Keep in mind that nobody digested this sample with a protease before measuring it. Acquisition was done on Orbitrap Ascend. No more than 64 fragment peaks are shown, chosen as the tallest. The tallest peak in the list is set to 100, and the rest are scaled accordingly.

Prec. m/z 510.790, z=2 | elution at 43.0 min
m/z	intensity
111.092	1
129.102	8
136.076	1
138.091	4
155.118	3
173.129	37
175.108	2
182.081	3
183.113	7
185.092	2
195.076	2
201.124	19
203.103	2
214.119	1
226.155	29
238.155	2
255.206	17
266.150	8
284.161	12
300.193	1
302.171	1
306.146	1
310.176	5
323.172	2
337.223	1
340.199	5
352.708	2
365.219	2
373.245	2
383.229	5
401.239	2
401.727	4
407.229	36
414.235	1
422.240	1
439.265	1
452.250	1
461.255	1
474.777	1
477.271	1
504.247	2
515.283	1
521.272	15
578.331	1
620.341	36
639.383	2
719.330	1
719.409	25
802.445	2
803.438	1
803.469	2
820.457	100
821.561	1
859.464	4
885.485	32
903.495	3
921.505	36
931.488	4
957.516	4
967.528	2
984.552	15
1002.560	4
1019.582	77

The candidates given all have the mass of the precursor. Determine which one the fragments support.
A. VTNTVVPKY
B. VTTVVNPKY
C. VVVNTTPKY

Choice B, VTTVVNPKY.

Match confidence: 99%
What each peak is: 136.08 [immonium Y]; 173.13 [a2]; 175.11 [int TT-28]; 182.08 [y1]; 183.11 [b2-18]; 185.09 [int TT-18]; 201.12 [b2]; 203.10 [int TT]; 214.12 [int VN]; 226.16 [int PK]; 284.16 [b3-18]; 300.19 [int TVV]; 302.17 [b3]; 310.18 [y2]; 340.20 [int NPK]; 373.25 [a4]; 383.23 [b4-18]; 401.24 [b4]; 401.73 [y7-18(2+)]; 407.23 [y3]; 414.24 [int TVVN]; 439.27 [int VNPK]; 452.25 [y8-18(2+)]; 461.26 [y8(2+)]; 504.25 [y4-17]; 521.27 [y4]; 620.34 [y5]; 719.41 [y6]; 802.45 [y7-18]; 803.44 [y7-17]; 820.46 [y7]; 903.50 [y8-18]; 921.51 [y8]